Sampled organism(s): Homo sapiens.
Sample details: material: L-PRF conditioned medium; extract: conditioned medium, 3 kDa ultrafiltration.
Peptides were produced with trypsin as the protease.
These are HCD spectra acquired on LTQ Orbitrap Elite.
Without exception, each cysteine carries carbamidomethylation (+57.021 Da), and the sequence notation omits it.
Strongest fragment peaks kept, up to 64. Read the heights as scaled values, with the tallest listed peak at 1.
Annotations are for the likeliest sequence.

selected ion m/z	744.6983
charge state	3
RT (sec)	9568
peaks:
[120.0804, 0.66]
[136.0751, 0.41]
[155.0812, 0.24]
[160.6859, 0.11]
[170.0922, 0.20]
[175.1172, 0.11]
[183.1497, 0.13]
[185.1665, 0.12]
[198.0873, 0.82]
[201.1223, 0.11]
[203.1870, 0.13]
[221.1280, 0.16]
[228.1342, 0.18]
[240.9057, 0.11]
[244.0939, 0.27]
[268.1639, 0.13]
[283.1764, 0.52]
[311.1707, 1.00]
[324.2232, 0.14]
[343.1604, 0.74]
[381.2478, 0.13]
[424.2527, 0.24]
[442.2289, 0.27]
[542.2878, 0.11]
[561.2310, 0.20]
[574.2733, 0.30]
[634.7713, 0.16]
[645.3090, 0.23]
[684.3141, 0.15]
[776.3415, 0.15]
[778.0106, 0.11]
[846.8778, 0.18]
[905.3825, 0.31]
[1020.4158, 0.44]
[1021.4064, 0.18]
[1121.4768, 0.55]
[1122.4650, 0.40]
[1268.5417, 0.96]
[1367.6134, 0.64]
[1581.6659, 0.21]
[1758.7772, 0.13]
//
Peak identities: 175.1172 -> y1, 574.2733 -> y4, 645.3090 -> y5, 776.3415 -> y6, 905.3825 -> y7, 1020.4158 -> y8, 1121.4768 -> y9, 561.2310 -> y9²⁺, 1268.5417 -> y10, 634.7713 -> y10²⁺, 1367.6134 -> y11, 684.3141 -> y11²⁺, 198.0873 -> b2, 311.1707 -> b3, 424.2527 -> b4, 846.8778 -> y14-NH3²⁺, 170.0922 -> a2, 283.1764 -> a3, 228.1342 -> int VQ, 244.0939 -> int QD, 343.1604 -> int VQD, 442.2289 -> int VQDV, 120.0804 -> immonium F
Candidate peptides: {"[+43.0058]-GPLLVQDVVFTDEMAHFDR": "80%", "something else": "20%"}